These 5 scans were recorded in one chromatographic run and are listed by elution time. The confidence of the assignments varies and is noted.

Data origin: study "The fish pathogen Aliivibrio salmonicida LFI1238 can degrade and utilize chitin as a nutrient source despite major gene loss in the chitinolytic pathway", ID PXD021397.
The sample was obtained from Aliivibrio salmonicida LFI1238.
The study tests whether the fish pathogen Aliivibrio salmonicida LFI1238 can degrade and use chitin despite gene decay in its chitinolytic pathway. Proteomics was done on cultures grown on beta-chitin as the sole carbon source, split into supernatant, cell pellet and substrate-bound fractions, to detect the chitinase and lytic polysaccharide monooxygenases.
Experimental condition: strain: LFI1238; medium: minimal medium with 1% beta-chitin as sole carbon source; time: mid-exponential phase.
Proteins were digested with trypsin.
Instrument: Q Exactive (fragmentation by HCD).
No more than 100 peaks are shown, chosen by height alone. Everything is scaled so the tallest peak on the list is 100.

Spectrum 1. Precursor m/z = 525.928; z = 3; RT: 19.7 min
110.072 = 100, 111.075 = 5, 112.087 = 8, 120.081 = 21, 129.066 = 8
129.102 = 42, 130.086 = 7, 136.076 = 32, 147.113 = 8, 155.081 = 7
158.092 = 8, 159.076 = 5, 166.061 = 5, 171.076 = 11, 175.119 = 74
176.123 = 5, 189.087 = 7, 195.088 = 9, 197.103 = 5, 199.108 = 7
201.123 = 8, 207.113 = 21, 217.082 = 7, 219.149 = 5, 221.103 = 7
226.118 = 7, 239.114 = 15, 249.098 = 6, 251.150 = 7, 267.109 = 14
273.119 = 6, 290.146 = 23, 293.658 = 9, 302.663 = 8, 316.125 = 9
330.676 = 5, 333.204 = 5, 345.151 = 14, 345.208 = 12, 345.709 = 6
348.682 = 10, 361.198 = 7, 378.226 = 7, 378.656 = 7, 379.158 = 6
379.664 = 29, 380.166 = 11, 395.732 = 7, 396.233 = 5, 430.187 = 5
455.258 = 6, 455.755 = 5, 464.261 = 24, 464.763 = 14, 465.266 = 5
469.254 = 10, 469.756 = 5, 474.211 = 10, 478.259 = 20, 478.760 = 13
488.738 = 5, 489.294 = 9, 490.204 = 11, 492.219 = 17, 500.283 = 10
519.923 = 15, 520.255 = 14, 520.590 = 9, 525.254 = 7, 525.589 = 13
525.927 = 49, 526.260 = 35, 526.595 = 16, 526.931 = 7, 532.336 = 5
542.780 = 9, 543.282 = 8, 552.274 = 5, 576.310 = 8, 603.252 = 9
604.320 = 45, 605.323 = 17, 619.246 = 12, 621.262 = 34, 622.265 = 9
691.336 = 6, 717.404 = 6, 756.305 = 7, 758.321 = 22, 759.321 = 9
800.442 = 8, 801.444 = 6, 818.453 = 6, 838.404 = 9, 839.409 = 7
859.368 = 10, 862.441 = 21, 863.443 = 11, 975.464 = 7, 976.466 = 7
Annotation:
ion	m/z
H immonium	110.072
H immonium+i	111.075
R-NH3 immonium	112.087
F immonium	120.081
y1-NH3	158.092
y1	175.119
y1+i	176.123
b2-NH3	197.103
internal TH-H2O	221.103
internal TH	239.114
internal HE-H2O	249.098
internal HE	267.109
y2-NH3	273.119
y2	290.146
b5-H2O²⁺	293.658
b5²⁺	302.663
a3	333.204
b3	361.198
y5²⁺	379.664
y5²⁺+i	380.166
y6²⁺	430.187
b8-H2O²⁺	469.254
b8-H2O²⁺+i	469.756
y3-H2O	474.211
b8²⁺	478.259
b8²⁺+i	478.760
b4	489.294
y3	492.219
precursor-H2O³⁺	519.923
precursor-H2O³⁺+i	520.255
precursor-H2O³⁺+2i	520.590
precursor³⁺	525.927
precursor³⁺+i	526.260
precursor³⁺+2i	526.595
precursor³⁺+3i	526.931
b9²⁺	542.780
b9²⁺+i	543.282
y4-H2O	603.252
b5	604.320
b5+i	605.323
y4	621.262
y4+i	622.265
b6	717.404
y5	758.321
y5+i	759.321
b7-H2O	800.442
b7-H2O+i	801.444
b7	818.453
y6	859.368
Peptide matches:
1. RGFKDLTHEW(+15.99)DR, probability 90%

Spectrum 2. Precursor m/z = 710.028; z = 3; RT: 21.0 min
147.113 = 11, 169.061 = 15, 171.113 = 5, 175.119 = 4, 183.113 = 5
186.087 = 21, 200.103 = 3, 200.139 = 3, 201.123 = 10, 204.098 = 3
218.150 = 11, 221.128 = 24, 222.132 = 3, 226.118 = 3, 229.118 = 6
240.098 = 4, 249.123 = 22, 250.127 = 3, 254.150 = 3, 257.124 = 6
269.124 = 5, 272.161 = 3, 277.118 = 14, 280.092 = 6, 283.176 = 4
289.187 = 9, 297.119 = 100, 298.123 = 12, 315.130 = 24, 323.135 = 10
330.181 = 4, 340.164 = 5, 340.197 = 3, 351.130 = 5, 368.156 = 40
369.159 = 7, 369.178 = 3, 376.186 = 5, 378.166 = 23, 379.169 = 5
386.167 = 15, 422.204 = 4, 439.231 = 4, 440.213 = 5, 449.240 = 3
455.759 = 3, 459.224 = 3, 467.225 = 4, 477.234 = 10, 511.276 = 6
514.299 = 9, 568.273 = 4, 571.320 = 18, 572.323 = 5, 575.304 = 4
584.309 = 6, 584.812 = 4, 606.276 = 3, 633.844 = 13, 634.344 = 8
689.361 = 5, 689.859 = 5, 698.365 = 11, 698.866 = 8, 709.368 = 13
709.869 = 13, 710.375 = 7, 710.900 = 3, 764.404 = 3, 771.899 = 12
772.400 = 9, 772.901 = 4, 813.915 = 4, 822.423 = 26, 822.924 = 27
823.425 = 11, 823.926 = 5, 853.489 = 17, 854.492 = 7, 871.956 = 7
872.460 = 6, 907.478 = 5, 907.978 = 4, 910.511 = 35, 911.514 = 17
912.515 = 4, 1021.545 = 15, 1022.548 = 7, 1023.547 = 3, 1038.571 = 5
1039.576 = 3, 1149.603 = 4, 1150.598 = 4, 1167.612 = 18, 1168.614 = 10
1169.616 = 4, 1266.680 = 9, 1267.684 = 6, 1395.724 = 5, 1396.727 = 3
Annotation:
ion	m/z
y1	147.113
b2-H2O	169.061
internal AV	171.113
internal GQ	186.087
internal QA	200.103
y2-H2O	200.139
y2-NH3	201.123
y2	218.150
internal TF-CO	221.128
internal TF-CO+i	222.132
internal PQ	226.118
internal EV	229.118
internal TF	249.123
internal TF+i	250.127
internal GQA	257.124
y3-NH3	272.161
internal FE	277.118
internal PK(+57.02)	283.176
y3	289.187
b3-H2O	297.119
b3-H2O+i	298.123
b3	315.130
internal GPK(+57.02)	340.197
b4-H2O	368.156
b4-H2O+i	369.159
internal FEV	376.186
internal TFE	378.166
internal TFE+i	379.169
b4	386.167
y9²⁺	455.759
b5-H2O	467.225
internal VTFE	477.234
y10-NH3²⁺	511.276
y5	514.299
b6-H2O	568.273
y6	571.320
y6+i	572.323
y11-H2O²⁺	575.304
y11²⁺	584.309
y11²⁺+i	584.812
y12²⁺	633.844
y12²⁺+i	634.344
y13-H2O²⁺	689.361
y13-H2O²⁺+i	689.859
y13²⁺	698.365
y13²⁺+i	698.866
y14²⁺	771.899
y14²⁺+i	772.400
y14²⁺+2i	772.901
y15-NH3²⁺	813.915
y15²⁺	822.423
y15²⁺+i	822.924
y15²⁺+2i	823.425
y15²⁺+3i	823.926
y8	853.489
y8+i	854.492
y16²⁺	871.956
y16²⁺+i	872.460
y17²⁺	907.478
y17²⁺+i	907.978
y9	910.511
y9+i	911.514
y9+2i	912.515
y10-NH3	1021.545
y10-NH3+i	1022.548
y10-NH3+2i	1023.547
y10	1038.571
y10+i	1039.576
y11-H2O	1149.603
y11-H2O+i	1150.598
y11	1167.612
y11+i	1168.614
y11+2i	1169.616
y12	1266.680
y12+i	1267.684
y13	1395.724
y13+i	1396.727
Peptide matches:
1. EGQAVTFEVEQGPK(+57.02)GPQAAK, probability 75%
2. other, probability 25%

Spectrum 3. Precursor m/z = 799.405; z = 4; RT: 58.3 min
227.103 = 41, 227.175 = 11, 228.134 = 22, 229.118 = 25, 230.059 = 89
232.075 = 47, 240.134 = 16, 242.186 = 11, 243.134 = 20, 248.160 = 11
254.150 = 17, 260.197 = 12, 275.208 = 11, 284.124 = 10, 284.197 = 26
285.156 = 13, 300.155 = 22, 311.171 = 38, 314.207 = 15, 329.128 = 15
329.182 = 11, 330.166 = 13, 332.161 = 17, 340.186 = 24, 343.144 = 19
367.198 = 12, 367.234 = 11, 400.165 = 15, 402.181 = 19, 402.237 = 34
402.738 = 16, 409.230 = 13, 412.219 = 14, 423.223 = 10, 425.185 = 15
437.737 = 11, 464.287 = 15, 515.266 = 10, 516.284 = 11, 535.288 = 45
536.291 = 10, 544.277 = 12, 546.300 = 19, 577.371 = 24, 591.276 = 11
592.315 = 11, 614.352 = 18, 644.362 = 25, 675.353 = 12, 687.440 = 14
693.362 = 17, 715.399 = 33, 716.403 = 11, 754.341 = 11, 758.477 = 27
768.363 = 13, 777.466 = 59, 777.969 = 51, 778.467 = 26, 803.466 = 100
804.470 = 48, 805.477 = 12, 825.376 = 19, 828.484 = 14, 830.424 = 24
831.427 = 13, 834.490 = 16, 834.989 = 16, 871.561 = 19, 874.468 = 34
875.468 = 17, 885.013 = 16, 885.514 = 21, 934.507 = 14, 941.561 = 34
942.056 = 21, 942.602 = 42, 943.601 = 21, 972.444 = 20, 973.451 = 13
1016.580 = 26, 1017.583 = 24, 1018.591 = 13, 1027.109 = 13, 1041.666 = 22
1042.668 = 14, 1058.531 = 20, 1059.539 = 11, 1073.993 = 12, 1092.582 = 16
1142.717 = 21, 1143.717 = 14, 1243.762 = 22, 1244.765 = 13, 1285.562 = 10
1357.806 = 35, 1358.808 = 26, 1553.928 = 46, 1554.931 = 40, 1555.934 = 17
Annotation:
ion	m/z
y2-H2O	242.186
y2	260.197
y7²⁺	402.237
y7²⁺+i	402.738
y4	464.287
y5	577.371
b5	591.276
b6	754.341
y7	803.466
y7+i	804.470
y7+2i	805.477
b7	825.376
y8	934.507
b8	972.444
b8+i	973.451
Peptide matches:
1. ADKEFYAFLENQEKIM(+15.99)GDLMPELGFLK with an M+2 precursor, probability 85%
2. other, probability 15%

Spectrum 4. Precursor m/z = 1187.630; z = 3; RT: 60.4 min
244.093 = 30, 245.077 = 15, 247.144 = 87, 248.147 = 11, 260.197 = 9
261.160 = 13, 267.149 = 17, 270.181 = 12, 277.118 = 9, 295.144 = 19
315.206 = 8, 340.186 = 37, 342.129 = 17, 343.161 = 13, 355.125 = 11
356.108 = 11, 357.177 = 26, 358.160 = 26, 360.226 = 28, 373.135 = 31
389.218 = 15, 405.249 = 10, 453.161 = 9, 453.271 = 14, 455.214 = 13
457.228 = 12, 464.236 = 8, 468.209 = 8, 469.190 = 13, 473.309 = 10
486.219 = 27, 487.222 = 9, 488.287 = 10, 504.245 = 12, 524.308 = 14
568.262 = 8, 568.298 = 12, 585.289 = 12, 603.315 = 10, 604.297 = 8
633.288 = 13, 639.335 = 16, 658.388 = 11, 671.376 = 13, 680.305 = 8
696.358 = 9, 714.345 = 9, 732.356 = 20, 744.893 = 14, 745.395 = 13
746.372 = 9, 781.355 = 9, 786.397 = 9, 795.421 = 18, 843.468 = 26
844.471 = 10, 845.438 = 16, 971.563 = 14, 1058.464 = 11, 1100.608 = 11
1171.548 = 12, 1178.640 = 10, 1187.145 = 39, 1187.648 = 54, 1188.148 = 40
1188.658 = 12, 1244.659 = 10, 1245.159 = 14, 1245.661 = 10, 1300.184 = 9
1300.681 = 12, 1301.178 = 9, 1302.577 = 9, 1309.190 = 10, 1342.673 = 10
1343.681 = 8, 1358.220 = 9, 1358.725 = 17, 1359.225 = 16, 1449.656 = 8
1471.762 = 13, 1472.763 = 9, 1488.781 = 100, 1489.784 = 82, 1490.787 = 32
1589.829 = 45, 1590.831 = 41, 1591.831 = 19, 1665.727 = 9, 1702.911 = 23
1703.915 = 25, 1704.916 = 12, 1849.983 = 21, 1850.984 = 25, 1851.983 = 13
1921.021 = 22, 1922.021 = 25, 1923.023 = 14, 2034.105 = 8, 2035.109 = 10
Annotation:
ion	m/z
internal QD	244.093
internal DE	245.077
b2	247.144
b2+i	248.147
internal FI	261.160
internal PEL	340.186
internal DPE	342.129
internal VQD	343.161
internal QDE-H2O	355.125
internal IQD	357.177
internal DEI	358.160
b3	360.226
internal QDE	373.135
internal FIQ	389.218
internal PELL	453.271
internal DPEL	455.214
internal DEIV	457.228
y4	473.309
internal IQDE	486.219
internal IQDE+i	487.222
b4	488.287
internal FIQD	504.245
internal PELLA	524.308
b5	603.315
y6	658.388
internal PELLAF	671.376
b6-H2O	714.345
b6	732.356
y13²⁺	744.893
y13²⁺+i	745.395
y14²⁺	795.421
y8	843.468
y8+i	844.471
b7	845.438
y9	971.563
y10	1100.608
y21-NH3²⁺	1178.640
y22²⁺	1244.659
y22²⁺+i	1245.159
y22²⁺+2i	1245.661
y23-NH3²⁺	1300.184
y23-NH3²⁺+i	1300.681
y23-NH3²⁺+2i	1301.178
y24²⁺	1358.220
y24²⁺+i	1358.725
y24²⁺+2i	1359.225
y13-NH3	1471.762
y13-NH3+i	1472.763
y13	1488.781
y13+i	1489.784
y13+2i	1490.787
y14	1589.829
y14+i	1590.831
y14+2i	1591.831
y15	1702.911
y15+i	1703.915
y15+2i	1704.916
y16	1849.983
y16+i	1850.984
y16+2i	1851.983
y17	1921.021
y17+i	1922.021
y17+2i	1923.023
y18	2034.105
y18+i	2035.109
Peptide matches:
1. VFIQDEIVQDPELLAFLTPYQEKGQGQLNVK with an M+1 precursor, probability 98%

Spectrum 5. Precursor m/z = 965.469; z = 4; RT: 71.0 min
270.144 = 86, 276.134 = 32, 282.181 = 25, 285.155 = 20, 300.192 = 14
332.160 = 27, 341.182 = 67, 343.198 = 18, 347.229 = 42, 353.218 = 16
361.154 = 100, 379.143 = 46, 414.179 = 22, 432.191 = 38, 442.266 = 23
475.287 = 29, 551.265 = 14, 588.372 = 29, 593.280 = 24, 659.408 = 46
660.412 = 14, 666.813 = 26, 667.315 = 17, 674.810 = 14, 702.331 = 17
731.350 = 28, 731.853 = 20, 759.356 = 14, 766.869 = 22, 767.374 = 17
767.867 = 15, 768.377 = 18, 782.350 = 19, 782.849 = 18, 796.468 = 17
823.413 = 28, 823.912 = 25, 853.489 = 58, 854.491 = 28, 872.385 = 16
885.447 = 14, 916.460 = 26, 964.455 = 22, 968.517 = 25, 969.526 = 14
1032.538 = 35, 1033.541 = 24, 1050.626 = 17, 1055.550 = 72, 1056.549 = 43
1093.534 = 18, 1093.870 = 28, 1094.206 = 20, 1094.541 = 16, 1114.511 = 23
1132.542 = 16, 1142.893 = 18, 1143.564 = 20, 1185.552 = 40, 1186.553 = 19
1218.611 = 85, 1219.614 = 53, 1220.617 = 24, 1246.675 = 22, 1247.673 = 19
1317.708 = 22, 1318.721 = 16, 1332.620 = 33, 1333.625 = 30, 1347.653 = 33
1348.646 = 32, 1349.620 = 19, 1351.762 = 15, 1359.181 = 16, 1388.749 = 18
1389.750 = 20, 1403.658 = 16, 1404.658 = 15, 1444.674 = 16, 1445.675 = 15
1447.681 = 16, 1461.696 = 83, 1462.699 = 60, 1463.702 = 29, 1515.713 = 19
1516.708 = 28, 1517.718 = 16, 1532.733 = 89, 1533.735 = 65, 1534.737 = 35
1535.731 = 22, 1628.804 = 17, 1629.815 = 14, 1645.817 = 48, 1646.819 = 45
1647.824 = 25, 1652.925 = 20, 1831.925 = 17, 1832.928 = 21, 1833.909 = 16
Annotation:
ion	m/z
internal AFG	276.134
internal SVL-H2O	282.181
internal SVL	300.192
y3	347.229
b3	361.154
internal C(+57.02)AF	379.143
b4-H2O	414.179
b4	432.191
internal LQSL	442.266
y4	475.287
y5	588.372
y6	659.408
y6+i	660.412
y13²⁺	731.350
y13²⁺+i	731.853
y14²⁺	766.869
y14²⁺+i	767.374
y7	796.468
y15²⁺	823.413
y15²⁺+i	823.912
y8	853.489
y8+i	854.491
y17²⁺	916.460
y9	968.517
y9+i	969.526
y10	1055.550
y10+i	1056.549
y31³⁺	1093.534
y31³⁺+i	1093.870
y31³⁺+2i	1094.206
y31³⁺+3i	1094.541
y11	1218.611
y11+i	1219.614
y11+2i	1220.617
y12	1347.653
y12+i	1348.646
y13-NH3	1444.674
y13-NH3+i	1445.675
y13	1461.696
y13+i	1462.699
y13+2i	1463.702
y14-NH3	1515.713
y14-NH3+i	1516.708
y14-NH3+2i	1517.718
y14	1532.733
y14+i	1533.735
y14+2i	1534.737
y14+3i	1535.731
y15-NH3	1628.804
y15-NH3+i	1629.815
y15	1645.817
y15+i	1646.819
y15+2i	1647.824
y17	1831.925
y17+i	1832.928
Peptide matches:
1. SLC(+57.02)AFGGYDAVTHALEAYVSVLANEYSDGHALQSLK with an M+2 precursor, probability 99%